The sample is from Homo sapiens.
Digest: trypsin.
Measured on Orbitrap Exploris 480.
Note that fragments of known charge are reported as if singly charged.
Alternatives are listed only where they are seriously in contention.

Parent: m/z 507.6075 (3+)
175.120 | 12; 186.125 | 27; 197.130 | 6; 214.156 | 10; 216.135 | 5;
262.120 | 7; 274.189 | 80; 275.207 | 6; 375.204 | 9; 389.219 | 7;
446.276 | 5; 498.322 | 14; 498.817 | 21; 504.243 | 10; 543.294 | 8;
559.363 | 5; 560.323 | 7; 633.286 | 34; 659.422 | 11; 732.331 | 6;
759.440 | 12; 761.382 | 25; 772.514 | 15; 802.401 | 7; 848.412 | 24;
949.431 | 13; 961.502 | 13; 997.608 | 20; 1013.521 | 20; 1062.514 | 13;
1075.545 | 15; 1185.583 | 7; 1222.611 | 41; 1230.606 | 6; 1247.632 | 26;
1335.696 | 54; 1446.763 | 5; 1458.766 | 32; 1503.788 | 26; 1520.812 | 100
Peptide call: [Carbamidomethyl]-KLFNLSKEDDVR
Reliability: 75%
Competing matches: K[Carbamidomethyl]LFNLSKEDDVR (15%)
The fragments leave the site open.
Protein: Small ribosomal subunit protein eS6 (RPS6, P62753)
Position in protein: 143-154
Neutral mass: 1519.801 Da
Fragment annotation (top candidate):
| m/z | ion |
|---|---|
| 1520.812 | prec |
| 274.189 | y2 |
| 1335.696 | y11 |
| 1222.611 | y10 |
| 633.286 | y5 |
| 186.125 | b1 |
| 1247.632 | b10 |
| 761.382 | y6 |
| 848.412 | y7 |
| 1075.545 | y9 |
| 961.502 | y8 |
| 175.120 | y1 |
| 504.243 | y4 |
| 375.204 | internal-LFN |
| 543.294 | b4-NH3 |
| 262.120 | internal-FN |
| 560.323 | b4 |
| 389.219 | y3 |
| 1230.606 | b10-NH3 |
| 446.276 | b3 |
| 216.135 | internal-SK |